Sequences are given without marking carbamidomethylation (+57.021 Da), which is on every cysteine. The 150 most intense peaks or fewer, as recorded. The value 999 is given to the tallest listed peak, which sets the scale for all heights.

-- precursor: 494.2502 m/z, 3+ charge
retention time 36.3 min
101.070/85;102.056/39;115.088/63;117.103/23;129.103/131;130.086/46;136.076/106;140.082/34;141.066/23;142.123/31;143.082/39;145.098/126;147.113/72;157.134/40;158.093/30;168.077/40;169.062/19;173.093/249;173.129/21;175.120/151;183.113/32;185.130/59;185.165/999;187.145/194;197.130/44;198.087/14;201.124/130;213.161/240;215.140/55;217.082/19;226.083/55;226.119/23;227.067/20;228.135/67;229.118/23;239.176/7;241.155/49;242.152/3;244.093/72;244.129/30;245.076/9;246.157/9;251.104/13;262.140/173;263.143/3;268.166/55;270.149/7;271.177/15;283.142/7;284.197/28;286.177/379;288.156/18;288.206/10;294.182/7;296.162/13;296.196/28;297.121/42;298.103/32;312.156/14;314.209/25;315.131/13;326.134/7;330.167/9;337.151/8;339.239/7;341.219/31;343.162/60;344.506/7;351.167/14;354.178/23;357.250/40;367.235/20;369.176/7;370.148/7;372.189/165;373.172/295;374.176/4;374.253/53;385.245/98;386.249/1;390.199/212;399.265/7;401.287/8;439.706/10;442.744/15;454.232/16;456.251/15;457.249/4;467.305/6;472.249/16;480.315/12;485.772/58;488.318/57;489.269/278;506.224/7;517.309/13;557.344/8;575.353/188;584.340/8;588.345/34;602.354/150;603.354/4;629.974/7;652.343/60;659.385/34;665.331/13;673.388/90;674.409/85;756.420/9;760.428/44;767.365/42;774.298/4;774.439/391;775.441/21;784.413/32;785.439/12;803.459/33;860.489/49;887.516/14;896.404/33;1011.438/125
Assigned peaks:
- 489.269: y4
- 175.120: y1
- 1011.438: y8
- 136.076: immonium Y
- 115.088: a2
- 652.343: y5
- 374.253: y3
- 767.365: y6
- 143.082: b2
- 102.056: immonium E
- 896.404: y7
- 158.093: y1-NH3
- 472.249: y4-NH3
- 439.706: y7-H2O 2+
- 246.157: y2
- 506.224: y8 2+
Candidates, best first:
1. AALTIDEDYDKAR, very likely
Error: +5.6 ppm; Bonds covered: 9 of 12; Order not fixed by the main ion series: L3-I5
Another precursor seems to contribute: VITALVQDK/2 at m/z 493.80, with y1 147.113, b2 213.161, y2 262.140, b3 314.209, b4 385.245, y3 390.199, y5 602.354, y6 673.388, y7 774.439, y8 887.516

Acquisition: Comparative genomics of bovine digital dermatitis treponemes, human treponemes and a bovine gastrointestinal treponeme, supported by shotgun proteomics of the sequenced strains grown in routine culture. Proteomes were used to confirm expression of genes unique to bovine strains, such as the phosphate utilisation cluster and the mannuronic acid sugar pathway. Conditions of this sample: organism: Treponema sp. T19; material: cell pellet. The sample was digested using trypsin. Acquisition instrument: Q Exactive.